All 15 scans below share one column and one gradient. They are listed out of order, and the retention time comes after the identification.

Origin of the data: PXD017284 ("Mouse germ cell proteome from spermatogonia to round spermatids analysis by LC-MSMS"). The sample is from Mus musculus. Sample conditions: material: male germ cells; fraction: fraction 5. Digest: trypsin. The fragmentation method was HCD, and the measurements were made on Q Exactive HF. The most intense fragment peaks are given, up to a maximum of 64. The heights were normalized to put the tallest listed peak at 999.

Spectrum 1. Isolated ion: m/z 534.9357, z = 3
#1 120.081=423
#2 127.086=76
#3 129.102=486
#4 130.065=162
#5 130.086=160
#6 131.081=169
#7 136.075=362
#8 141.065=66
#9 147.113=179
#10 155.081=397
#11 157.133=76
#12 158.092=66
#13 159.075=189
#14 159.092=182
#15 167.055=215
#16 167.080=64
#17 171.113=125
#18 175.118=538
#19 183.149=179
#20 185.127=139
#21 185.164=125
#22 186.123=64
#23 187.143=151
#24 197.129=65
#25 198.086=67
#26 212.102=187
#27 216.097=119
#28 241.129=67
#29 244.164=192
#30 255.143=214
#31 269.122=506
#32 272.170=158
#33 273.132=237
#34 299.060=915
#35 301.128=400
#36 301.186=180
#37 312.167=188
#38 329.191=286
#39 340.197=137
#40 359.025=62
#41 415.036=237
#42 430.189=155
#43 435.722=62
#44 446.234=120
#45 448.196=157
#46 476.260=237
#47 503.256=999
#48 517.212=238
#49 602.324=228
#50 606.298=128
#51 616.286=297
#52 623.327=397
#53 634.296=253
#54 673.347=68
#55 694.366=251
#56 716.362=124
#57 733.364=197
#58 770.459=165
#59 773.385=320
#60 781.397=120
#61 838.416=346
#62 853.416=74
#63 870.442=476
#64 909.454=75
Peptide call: HYFSVVPGNVGSSPR, confident, 99%
Peaks accounted for:
120.081  F immonium
127.086  internal PG-CO
136.075  Y immonium
155.081  internal PG
158.092  y1-NH3
175.118  y1
197.129  internal VP
255.143  y2-NH3
269.122  internal PGN
272.170  y2
273.132  a2
301.128  b2
430.189  b3-H2O
435.722  y9++
446.234  y4
448.196  b3
503.256  y5
517.212  b4-H2O
602.324  y6
606.298  a5
616.286  b5-H2O
634.296  b5
716.362  y7
733.364  b6
773.385  y8
853.416  y9-NH3
870.442  y9
tR = 46.0 min

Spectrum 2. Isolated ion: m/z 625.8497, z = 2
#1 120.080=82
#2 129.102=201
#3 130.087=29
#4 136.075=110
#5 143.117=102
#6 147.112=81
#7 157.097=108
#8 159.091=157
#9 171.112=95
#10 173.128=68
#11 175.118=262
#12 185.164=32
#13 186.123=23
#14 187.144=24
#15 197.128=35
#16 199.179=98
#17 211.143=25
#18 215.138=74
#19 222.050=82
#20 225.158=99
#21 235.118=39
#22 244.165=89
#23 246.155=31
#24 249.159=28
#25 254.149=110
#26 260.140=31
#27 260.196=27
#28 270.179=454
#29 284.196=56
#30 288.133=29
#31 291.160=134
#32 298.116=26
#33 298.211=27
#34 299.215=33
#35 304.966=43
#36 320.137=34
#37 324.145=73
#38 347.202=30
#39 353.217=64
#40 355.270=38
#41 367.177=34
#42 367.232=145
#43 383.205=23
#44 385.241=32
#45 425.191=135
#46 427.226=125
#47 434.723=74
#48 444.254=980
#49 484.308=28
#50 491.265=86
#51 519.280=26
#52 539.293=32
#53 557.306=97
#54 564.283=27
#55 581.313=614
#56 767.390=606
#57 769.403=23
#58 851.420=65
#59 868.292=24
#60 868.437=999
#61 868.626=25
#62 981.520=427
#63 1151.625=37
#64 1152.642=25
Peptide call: VGIITWHPTAR, confident, 99%
Peaks accounted for:
129.102  a2
143.117  internal GI-CO
157.097  b2
159.091  W immonium
171.112  internal GI
175.118  y1
187.144  internal IT-CO
197.128  internal IT-H2O
215.138  internal IT
235.118  internal HP
246.155  y2
260.140  internal TW-CO
270.179  b3
284.196  internal GII
288.133  internal TW
291.160  y5++
324.145  internal WH
347.202  y3
385.241  internal GIIT
425.191  internal TWH
427.226  y4-NH3
434.723  y7++
444.254  y4
484.308  b5
491.265  y8++
539.293  y9-NH3++
564.283  y5-NH3
581.313  y5
767.390  y6
868.437  y7
981.520  y8
1151.625  y10
tR = 49.1 min

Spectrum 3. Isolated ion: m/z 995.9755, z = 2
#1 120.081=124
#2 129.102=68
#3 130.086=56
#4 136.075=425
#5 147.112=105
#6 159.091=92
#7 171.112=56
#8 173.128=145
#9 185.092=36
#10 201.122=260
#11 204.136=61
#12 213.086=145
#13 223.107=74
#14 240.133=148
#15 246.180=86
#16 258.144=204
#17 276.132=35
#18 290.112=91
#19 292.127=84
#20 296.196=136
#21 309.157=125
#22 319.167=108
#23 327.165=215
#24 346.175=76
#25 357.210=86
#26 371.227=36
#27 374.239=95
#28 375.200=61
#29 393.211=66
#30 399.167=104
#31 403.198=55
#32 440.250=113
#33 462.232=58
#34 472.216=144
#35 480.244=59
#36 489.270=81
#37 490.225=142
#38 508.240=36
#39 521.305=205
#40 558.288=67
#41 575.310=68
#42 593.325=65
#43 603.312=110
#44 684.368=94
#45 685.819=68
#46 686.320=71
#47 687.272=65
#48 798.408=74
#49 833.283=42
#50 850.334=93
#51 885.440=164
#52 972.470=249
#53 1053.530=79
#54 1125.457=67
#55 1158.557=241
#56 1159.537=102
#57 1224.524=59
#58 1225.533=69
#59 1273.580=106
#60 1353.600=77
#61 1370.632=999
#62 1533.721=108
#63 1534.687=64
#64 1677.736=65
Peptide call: LSLGSYPDWSSNYFQVK, confident, 99%
Peaks accounted for:
120.081  F immonium
129.102  y1-H2O
130.086  y1-NH3
136.075  Y immonium
147.112  y1
159.091  W immonium
171.112  internal LG
173.128  a2
185.092  internal PD-CO
201.122  b2
213.086  internal PD
240.133  internal SLG-H2O
246.180  y2
258.144  internal SLG
276.132  internal FQ
296.196  b3-H2O
357.210  y3-NH3
371.227  b4
374.239  y3
375.200  internal FQV
399.167  internal PDW
440.250  b5-H2O
521.305  y4
603.312  b6-H2O
684.368  y5
685.819  y11++
686.320  y11++ 13C
687.272  internal PDWSSN
798.408  y6
885.440  y7
972.470  y8
1158.557  y9
1273.580  y10
1353.600  y11-NH3
1370.632  y11
1677.736  y14
tR = 78.9 min

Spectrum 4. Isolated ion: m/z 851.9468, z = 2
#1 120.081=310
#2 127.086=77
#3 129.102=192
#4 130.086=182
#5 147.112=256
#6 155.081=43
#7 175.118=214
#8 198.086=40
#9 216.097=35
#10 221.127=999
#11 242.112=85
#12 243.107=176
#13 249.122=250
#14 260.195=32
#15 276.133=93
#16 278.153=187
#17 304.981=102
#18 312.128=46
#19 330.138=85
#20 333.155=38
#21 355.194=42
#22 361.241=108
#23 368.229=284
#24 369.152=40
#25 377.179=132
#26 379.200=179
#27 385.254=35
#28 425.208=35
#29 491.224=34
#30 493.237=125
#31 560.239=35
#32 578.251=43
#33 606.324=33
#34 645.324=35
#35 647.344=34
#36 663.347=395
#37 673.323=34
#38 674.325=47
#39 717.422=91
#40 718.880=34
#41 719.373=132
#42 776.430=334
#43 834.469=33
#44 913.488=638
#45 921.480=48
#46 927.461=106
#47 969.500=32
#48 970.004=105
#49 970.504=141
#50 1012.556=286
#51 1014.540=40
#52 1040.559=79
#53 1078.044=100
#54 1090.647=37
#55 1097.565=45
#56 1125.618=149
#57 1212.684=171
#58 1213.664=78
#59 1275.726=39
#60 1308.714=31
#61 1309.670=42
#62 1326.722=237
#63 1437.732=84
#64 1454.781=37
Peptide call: TFQNSLVHLGLNTMK, confident, 99%
Peaks accounted for:
120.081  F immonium
129.102  y1-H2O
130.086  y1-NH3
147.112  y1
198.086  internal NT-H2O
216.097  internal NT
221.127  a2
243.107  internal QN
249.122  b2
276.133  internal FQ
278.153  y2
312.128  internal QNS-H2O
330.138  internal QNS
377.179  b3
379.200  y3
491.224  b4
493.237  y4
560.239  b5-H2O
578.251  b5
606.324  y5
663.347  y6
673.323  b6-H2O
718.880  y13-H2O++
719.373  y13-NH3++
776.430  y7
913.488  y8
927.461  b8
1012.556  y9
1040.559  b9
1097.565  b10
1212.684  y11
1308.714  y12-H2O
1309.670  y12-NH3
1326.722  y12
1437.732  y13-NH3
1454.781  y13
tR = 68.7 min

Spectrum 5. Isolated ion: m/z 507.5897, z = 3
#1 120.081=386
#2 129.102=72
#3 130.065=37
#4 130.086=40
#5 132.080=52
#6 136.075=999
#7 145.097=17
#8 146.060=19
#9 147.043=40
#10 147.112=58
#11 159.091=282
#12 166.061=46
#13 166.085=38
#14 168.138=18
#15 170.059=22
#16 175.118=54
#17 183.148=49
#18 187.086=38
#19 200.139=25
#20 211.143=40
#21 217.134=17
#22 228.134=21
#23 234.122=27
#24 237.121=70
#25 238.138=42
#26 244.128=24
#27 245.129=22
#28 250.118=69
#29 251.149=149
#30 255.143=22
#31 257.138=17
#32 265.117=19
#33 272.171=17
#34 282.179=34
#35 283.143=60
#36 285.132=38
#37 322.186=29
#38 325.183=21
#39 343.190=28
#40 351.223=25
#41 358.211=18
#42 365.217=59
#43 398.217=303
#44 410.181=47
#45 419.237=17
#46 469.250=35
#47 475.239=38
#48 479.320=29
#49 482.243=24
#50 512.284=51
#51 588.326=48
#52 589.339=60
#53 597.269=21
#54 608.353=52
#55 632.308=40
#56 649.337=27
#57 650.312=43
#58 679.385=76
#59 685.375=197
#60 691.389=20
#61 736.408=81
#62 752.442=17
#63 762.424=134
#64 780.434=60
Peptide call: KDAATYWPLNWR, confident, 99%
Peaks accounted for:
136.075  Y immonium
159.091  W immonium
175.118  y1
183.148  internal PL-CO
200.139  internal LN-CO
211.143  internal PL
228.134  internal LN
237.121  internal TY-CO
244.128  b2
265.117  internal TY
325.183  internal PLN
343.190  y5++
475.239  y3
588.326  y4
650.312  b6
685.375  y5
tR = 73.3 min

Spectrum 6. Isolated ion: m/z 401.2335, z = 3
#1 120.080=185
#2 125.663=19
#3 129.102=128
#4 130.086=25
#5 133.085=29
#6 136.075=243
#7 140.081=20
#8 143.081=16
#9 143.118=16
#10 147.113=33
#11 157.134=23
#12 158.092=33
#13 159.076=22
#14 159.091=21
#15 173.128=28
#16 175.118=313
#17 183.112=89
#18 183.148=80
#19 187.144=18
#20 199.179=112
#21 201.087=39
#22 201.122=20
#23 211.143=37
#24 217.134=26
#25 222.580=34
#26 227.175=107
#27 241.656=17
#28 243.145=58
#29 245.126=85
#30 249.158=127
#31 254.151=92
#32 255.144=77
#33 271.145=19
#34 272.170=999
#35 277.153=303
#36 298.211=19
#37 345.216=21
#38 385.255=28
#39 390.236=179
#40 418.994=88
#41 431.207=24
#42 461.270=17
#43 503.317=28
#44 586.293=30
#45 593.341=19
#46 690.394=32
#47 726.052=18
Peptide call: YLLLLAAGDPR, confident, 98%
Peaks accounted for:
136.075  Y immonium
143.081  internal AA
158.092  y1-NH3
175.118  y1
199.179  internal LL-CO
227.175  internal LL
249.158  a2
255.144  y2-NH3
272.170  y2
277.153  b2
298.211  internal LLA
390.236  b3
503.317  b4
586.293  y6
tR = 74.4 min

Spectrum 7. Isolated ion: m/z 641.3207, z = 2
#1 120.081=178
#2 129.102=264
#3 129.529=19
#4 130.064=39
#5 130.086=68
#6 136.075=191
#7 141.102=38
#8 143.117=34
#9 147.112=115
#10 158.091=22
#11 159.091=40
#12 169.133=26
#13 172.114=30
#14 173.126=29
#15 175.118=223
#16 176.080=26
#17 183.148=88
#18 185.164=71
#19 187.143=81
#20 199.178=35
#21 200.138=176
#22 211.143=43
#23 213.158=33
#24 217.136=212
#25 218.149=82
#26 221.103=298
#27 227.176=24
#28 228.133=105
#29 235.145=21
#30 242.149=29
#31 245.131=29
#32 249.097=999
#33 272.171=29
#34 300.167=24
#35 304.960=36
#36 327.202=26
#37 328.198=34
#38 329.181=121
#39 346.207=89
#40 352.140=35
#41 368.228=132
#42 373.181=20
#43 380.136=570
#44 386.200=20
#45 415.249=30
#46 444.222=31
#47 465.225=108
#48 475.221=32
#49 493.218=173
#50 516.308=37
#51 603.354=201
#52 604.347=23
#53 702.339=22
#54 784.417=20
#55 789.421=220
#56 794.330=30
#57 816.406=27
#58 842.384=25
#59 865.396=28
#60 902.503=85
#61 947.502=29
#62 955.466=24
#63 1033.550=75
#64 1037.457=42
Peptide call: [Gln->pyro-Glu]-QHMLWSGIQAK, confident, 99%
Peaks accounted for:
129.102  y1-H2O
130.086  y1-NH3
147.112  y1
159.091  W immonium
200.138  y2-H2O
217.136  internal ML-CO
218.149  y2
221.103  a2
242.149  internal IQ
245.131  internal ML
249.097  b2
300.167  internal LW
328.198  y3-H2O
329.181  y3-NH3
346.207  y3
352.140  a3
380.136  b3
386.200  internal SGIQ
444.222  internal LWSG
465.225  a4
493.218  b4
516.308  y5
789.421  y7
902.503  y8
1033.550  y9
tR = 62.6 min

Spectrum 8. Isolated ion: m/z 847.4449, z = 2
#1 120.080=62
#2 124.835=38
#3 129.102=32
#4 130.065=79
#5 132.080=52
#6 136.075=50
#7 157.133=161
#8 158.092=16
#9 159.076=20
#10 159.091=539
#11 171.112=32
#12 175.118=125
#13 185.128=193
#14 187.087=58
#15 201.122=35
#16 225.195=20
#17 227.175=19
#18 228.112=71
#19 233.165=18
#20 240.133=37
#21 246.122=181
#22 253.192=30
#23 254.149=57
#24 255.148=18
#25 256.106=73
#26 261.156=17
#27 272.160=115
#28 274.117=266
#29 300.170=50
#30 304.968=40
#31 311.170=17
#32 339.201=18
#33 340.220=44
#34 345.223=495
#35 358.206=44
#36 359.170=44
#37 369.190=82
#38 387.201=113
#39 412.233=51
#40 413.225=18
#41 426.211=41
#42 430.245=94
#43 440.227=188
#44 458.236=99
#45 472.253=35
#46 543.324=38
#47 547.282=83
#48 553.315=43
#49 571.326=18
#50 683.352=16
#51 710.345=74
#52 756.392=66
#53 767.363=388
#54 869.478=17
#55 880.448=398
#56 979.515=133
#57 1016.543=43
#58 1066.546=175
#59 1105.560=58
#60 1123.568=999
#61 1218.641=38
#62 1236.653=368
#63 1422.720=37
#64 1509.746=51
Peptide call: ALSWLGSVIGYSDGLR, confident, 99%
Peaks accounted for:
136.075  Y immonium
157.133  a2
158.092  y1-NH3
159.091  W immonium
171.112  internal LG
175.118  y1
185.128  b2
201.122  internal LS
246.122  internal SW-CO
254.149  b3-H2O
256.106  internal SW-H2O
272.160  b3
274.117  internal SW
300.170  internal WL
345.223  y3
369.190  internal LSW-H2O
387.201  internal LSW
430.245  a4
440.227  b4-H2O
458.236  b4
543.324  a5
547.282  y5
553.315  b5-H2O
571.326  b5
710.345  y6
767.363  y7
880.448  y8
979.515  y9
1066.546  y10
1105.560  y11-H2O
1123.568  y11
1218.641  y12-H2O
1236.653  y12
1422.720  y13
tR = 83.5 min

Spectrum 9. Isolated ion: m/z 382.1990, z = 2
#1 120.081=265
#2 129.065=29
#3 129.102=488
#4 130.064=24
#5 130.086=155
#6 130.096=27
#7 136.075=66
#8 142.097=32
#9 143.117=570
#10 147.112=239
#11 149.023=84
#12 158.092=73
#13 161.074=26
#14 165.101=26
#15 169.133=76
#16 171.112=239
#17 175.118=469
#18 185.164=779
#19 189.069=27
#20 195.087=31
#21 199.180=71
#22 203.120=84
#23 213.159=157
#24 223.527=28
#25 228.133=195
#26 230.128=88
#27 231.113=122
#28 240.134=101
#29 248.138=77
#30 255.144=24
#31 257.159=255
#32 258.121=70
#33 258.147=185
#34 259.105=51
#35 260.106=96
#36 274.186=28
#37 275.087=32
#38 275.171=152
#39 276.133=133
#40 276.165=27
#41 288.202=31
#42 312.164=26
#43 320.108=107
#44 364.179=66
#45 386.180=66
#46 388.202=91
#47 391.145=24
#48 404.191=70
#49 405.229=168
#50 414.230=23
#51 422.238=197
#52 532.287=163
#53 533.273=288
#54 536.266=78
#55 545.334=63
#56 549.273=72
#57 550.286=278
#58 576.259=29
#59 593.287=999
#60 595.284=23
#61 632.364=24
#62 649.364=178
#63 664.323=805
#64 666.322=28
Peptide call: VAGMMVR, confident, 99%
Peaks accounted for:
129.065  internal AG
143.117  a2
158.092  y1-NH3
161.074  internal GM-CO
171.112  b2
175.118  y1
189.069  internal GM
203.120  internal MV-CO
228.133  b3
231.113  internal MV
257.159  y2-NH3
260.106  internal AGM
274.186  y2
320.108  internal GMM
388.202  y3-NH3
391.145  internal AGMM
405.229  y3
536.266  y4
576.259  y5-NH3
593.287  y5
664.323  y6
tR = 27.1 min

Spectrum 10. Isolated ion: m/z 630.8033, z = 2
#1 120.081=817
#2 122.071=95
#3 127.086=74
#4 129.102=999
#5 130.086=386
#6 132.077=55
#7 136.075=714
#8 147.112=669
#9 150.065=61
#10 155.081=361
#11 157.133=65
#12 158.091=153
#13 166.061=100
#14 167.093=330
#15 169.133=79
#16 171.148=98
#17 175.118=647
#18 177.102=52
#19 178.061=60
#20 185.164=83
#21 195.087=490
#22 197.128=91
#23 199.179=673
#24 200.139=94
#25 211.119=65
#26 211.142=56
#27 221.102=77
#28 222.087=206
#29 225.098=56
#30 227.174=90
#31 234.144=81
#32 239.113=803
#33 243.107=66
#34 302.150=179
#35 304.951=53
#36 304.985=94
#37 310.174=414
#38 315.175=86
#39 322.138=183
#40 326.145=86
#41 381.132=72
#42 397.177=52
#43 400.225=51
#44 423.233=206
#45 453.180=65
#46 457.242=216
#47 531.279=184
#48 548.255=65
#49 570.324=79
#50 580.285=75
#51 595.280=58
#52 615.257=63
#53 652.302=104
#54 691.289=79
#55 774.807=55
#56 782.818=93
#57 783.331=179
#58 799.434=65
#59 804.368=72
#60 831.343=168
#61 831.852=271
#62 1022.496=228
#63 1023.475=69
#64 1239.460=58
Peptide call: THSAYMLFYK, confident, 99%
Peaks accounted for:
120.081  F immonium
129.102  y1-H2O
130.086  y1-NH3
136.075  Y immonium
147.112  y1
211.119  a2
221.102  b2-H2O
239.113  b2
310.174  y2
322.138  internal SAY
326.145  b3
397.177  b4
453.180  internal SAYM
457.242  y3
570.324  y4
580.285  y9++
691.289  b6
804.368  b7
1022.496  y8
tR = 53.0 min

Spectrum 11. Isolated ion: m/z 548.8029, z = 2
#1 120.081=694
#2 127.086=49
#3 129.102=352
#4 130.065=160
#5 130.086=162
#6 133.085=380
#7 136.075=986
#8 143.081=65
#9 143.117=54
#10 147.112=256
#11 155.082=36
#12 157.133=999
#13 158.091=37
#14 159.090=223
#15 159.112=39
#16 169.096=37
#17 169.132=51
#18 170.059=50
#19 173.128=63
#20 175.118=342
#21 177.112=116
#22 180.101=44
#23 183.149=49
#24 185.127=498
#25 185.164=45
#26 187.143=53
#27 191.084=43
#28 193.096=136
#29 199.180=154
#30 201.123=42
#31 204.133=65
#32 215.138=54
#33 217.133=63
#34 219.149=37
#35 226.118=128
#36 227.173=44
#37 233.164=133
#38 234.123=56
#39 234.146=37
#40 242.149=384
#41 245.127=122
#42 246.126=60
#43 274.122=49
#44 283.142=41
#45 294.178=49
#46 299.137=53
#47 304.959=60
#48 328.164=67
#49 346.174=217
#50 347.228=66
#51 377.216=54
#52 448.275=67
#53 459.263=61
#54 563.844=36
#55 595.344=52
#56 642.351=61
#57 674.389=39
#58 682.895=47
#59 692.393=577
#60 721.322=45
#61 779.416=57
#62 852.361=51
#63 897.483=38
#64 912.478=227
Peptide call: ALGYPFTLSK, confident, 99%
Peaks accounted for:
120.081  F immonium
129.102  y1-H2O
130.086  y1-NH3
136.075  Y immonium
147.112  y1
157.133  a2
173.128  internal LS-CO
185.127  b2
187.143  internal TL-CO
201.123  internal LS
215.138  internal TL
217.133  internal PF-CO
234.146  y2
242.149  b3
245.127  internal PF
328.164  internal PFT-H2O
346.174  internal PFT
347.228  y3
448.275  y4
595.344  y5
674.389  y6-H2O
692.393  y6
912.478  y8
tR = 65.4 min

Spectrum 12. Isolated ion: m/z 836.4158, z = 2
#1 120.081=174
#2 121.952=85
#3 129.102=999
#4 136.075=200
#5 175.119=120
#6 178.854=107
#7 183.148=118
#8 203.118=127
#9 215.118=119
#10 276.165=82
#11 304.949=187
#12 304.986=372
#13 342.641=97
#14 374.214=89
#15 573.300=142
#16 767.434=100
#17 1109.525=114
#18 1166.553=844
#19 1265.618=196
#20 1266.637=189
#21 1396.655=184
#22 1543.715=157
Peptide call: KFMVGYEMLAQAQR, confident, 99%
Peaks accounted for:
120.081  F immonium
136.075  Y immonium
175.119  y1
276.165  b2
374.214  y3
573.300  y5
1109.525  y9
1166.553  y10
1265.618  y11
1396.655  y12
1543.715  y13
tR = 64.5 min

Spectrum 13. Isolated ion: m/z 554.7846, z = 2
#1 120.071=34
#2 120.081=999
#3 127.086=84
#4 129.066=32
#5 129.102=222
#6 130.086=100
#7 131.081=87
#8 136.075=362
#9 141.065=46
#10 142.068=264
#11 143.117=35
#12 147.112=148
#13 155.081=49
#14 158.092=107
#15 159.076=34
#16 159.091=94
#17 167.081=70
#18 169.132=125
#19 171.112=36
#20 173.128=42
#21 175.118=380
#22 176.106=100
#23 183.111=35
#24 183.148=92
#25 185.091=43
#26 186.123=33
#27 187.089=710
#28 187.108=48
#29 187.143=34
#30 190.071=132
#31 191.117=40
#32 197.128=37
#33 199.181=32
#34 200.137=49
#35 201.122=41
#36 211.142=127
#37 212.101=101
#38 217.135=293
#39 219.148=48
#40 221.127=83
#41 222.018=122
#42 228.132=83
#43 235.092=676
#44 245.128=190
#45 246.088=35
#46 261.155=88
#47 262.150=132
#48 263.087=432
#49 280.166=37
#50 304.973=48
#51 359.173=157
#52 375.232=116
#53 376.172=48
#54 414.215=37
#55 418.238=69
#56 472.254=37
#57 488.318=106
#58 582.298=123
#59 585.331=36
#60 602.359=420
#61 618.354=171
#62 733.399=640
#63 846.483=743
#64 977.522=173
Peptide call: MMLMNLISR, confident, 99%
Peaks accounted for:
158.092  y1-NH3
173.128  internal IS-CO
175.118  y1
183.111  internal IS-H2O
200.137  internal NL-CO
201.122  internal IS
228.132  internal NL
235.092  a2
246.088  internal MN
262.150  y2
263.087  b2
359.173  internal LMN
375.232  y3
376.172  b3
472.254  internal LMNL
488.318  y4
585.331  y5-NH3
602.359  y5
733.399  y6
846.483  y7
977.522  y8
tR = 77.5 min

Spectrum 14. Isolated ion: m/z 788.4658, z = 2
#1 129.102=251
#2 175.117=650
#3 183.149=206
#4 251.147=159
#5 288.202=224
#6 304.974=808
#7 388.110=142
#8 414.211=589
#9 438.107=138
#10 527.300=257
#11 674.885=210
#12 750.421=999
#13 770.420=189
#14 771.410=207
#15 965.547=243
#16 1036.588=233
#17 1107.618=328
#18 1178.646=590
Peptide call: KVAVAAASKPHVEIR, confident, 99%
Peaks accounted for:
175.117  y1
288.202  y2
674.885  y13++
750.421  y6
965.547  y8
1036.588  y9
1107.618  y10
1178.646  y11
tR = 23.2 min

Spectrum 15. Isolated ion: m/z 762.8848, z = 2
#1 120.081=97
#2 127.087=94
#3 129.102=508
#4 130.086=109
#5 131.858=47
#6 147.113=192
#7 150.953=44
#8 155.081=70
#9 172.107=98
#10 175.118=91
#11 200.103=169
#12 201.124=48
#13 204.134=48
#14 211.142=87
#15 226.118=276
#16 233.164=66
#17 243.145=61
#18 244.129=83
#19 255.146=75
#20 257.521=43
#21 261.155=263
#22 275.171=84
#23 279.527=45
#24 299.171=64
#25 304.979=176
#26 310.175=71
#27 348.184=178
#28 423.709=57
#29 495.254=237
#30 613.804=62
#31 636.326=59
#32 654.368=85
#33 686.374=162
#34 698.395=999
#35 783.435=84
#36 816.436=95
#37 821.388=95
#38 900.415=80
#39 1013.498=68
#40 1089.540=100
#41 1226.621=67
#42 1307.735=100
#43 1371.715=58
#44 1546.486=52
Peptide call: QAVHC[Carbamidomethyl]IHAIFSNK, confident, 99%
Peaks accounted for:
120.081  F immonium
129.102  y1-H2O
130.086  y1-NH3
147.113  y1
172.107  a2
200.103  b2
243.145  y2-H2O
244.129  y2-NH3
261.155  y2
299.171  b3
348.184  y3
423.709  b7++
495.254  y4
613.804  y10++
816.436  y7
900.415  b8-NH3
1013.498  b9-NH3
1089.540  y9
1226.621  y10
tR = 34.4 min